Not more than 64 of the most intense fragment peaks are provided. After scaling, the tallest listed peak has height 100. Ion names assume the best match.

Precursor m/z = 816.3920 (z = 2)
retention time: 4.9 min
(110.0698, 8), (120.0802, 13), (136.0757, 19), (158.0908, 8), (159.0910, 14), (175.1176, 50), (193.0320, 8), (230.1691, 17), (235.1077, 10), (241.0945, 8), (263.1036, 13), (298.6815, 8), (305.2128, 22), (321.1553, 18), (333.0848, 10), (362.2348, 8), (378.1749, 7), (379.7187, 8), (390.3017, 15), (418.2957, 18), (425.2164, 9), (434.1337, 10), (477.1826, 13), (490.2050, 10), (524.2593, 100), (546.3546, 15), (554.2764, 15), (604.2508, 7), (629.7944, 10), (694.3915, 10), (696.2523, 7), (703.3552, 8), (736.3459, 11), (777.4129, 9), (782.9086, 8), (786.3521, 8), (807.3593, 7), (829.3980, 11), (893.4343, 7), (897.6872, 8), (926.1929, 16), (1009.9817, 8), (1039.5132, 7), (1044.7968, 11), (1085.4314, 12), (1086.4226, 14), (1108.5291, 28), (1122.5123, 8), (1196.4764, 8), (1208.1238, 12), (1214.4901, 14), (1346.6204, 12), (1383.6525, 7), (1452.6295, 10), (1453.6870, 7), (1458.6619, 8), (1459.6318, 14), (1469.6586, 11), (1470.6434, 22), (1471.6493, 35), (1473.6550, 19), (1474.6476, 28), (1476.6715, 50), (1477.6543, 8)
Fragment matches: 175.1176 is y1 +R; 524.2593 is y3 +WY; 1086.4226 is y8; 1214.4901 is y9 +Q; 418.2957 is b1 +[+304.2071]-I; 546.3546 is b2 +Q; 1108.5291 is b7; 158.0908 is y1-NH3; 321.1553 is y2-NH3; 1196.4764 is y9-H2O; 390.3017 is a1; 333.0848 is internal-C[+57.0215]GD; 434.1337 is internal-TC[+57.0215]GD; 136.0757 is Imm-Y; 159.0910 is Imm-W; 305.2128 is cleaved tag
Putative peptide: [+304.2071]-IQETC[+57.0215]GDWYR
ID confidence: very likely, 90%
Mods: a TMTpro tag on the N-terminus and carbamidomethylation on C5 | Formula: C65[13C]7H107N17[15N]2O22S | Explained intensity: 39% | Source protein: Dedicator of cytokinesis protein 2 (DOCK2, Q92608)

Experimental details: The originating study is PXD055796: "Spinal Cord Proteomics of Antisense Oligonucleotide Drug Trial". Source species: Homo sapiens. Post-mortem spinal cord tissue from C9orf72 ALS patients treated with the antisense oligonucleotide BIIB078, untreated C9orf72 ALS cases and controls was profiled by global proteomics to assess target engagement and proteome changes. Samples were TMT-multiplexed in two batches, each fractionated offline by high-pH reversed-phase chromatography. The sample: run type: fraction series; material: spinal cord tissue; extract: high-pH reversed-phase peptide fraction; fraction: 60. Proteolytic enzyme: trypsin. The peptide ions were fragmented by HCD; the mass spectrometer was Orbitrap Astral.